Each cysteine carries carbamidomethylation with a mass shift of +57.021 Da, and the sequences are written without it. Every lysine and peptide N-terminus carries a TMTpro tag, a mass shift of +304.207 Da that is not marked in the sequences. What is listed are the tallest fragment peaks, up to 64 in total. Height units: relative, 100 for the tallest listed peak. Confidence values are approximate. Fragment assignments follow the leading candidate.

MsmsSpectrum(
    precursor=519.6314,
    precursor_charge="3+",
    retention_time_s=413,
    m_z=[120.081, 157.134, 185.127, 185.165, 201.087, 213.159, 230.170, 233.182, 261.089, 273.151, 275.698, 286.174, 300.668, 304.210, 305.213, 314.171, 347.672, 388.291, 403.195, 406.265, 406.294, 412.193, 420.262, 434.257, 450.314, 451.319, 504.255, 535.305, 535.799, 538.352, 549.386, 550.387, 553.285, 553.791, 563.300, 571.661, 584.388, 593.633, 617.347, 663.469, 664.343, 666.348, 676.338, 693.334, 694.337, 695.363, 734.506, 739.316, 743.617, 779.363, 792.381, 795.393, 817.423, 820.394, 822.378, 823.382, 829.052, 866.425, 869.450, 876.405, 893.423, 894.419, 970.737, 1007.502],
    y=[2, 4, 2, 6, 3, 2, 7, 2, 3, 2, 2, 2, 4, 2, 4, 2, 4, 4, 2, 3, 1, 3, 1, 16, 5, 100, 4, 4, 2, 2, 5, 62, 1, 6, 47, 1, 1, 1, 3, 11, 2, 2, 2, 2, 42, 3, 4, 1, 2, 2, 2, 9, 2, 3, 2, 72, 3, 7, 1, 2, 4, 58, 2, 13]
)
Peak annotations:
* 451.319 = y1
* 823.382 = b4
* 550.387 = y2
* 894.419 = b5
* 563.300 = b2
* 694.337 = b3
* 434.257 = b1
* 1007.502 = b6
* 663.469 = y3
* 866.425 = a5
* 185.165 = internal-LV-CO
* 734.506 = y4
* 157.134 = internal-AL-CO
* 535.305 = a2
* 305.213 = intact tag
* 261.089 = internal-EM
* 406.265 = a1
* 201.087 = internal-EA
* 666.348 = a3
* 275.698 = y2 2+
* 185.127 = internal-AL
* 876.405 = b5-H2O
* 213.159 = internal-LV
* 314.171 = internal-EAL
Potential peptides:
  EEMEALVK [99%]
Intensity explained: 81%
Bonds covered: 7 of 7
Protein's organism: Homo sapiens
Order not fixed by the main ion series: none

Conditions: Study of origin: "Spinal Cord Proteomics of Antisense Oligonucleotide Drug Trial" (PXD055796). The specimen is from Homo sapiens. Recorded for this sample: run type: fraction series; material: spinal cord tissue; extract: high-pH reversed-phase peptide fraction; fraction: 62. Peptides were generated by digestion with trypsin. Recorded with HCD fragmentation (instrument: Orbitrap Astral).